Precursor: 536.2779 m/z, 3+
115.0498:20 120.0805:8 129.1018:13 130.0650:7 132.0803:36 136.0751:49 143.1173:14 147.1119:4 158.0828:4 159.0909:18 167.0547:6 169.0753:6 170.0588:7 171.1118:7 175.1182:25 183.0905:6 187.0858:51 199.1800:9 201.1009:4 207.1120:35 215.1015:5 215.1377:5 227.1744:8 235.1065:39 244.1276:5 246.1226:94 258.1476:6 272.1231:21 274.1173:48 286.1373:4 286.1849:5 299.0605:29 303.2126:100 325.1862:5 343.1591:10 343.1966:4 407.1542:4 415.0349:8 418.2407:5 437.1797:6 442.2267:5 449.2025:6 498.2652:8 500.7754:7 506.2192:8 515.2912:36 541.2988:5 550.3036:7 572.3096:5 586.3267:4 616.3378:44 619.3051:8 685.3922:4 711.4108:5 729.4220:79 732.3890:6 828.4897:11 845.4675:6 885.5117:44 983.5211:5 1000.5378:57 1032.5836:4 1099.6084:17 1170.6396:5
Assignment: SWYAVDGVLTPDKR (99%)
Error: -2.0 ppm
Explained intensity: 74%
Backbone bonds with an ion: 12 of 13
Residues whose order the peaks leave open: S1-W2
Peaks accounted for: 136.0751 imm(Y), 143.1173 AV-CO internal, 159.0909 imm(W), 171.1118 AV internal, 175.1182 y1, 207.1120 YA-CO internal, 215.1015 VD internal, 215.1377 LT internal, 235.1065 YA internal, 244.1276 DK internal, 246.1226 a2, 258.1476 y4++, 272.1231 VDG internal, 274.1173 b2, 286.1373 AVD internal, 286.1849 y2-NH3, 303.2126 y2, 343.1591 AVDG internal, 418.2407 y3, 437.1797 b3, 442.2267 TPDK internal, 449.2025 YAVD internal, 498.2652 y4-NH3, 500.7754 y9++, 515.2912 y4, 541.2988 y10-H2O++, 550.3036 y10++, 616.3378 y5, 711.4108 y6-H2O, 729.4220 y6, 828.4897 y7, 885.5117 y8, 1000.5378 y9, 1099.6084 y10, 1170.6396 y11

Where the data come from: Biological source: Mytilus edulis. Conditions of this sample: material: digestive gland mitochondria; extract: phosphoprotein enrichment; treatment: normoxic control. Proteins were subjected to digestion with trypsin. Tandem mass spectra were obtained on Q Exactive.